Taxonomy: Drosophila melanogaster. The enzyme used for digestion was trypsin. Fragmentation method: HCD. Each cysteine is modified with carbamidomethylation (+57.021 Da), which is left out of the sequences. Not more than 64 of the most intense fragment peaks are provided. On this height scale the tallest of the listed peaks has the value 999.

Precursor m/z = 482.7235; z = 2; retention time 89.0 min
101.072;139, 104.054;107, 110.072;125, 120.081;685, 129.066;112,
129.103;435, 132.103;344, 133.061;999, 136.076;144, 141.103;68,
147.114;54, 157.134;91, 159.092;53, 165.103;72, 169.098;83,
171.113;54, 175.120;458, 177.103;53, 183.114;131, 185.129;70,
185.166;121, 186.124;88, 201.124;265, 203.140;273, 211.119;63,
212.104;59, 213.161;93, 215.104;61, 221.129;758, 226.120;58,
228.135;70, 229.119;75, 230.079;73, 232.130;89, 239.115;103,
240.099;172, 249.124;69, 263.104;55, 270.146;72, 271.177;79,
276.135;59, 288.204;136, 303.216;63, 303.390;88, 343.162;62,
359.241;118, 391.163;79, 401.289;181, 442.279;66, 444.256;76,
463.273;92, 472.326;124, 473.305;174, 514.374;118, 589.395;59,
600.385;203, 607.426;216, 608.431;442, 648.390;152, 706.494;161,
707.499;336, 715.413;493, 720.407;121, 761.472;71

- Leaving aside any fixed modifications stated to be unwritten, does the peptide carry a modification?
  None.

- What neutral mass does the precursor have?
  The value is 963.432 Da, the product of (m/z − 1.00728) and 2.

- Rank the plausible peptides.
  DLNDFGAVN (strong, 95%)

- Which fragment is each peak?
  133.061 [y1] | 120.081 [imm F] | 201.124 [a2] | 232.130 [y2] | 391.163 [DFGA internal] | 229.119 [b2] | 228.135 [GAV internal] | 343.162 [b3] | 215.104 [y2-NH3] | 276.135 [FGA internal]

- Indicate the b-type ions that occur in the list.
  b2 and b3.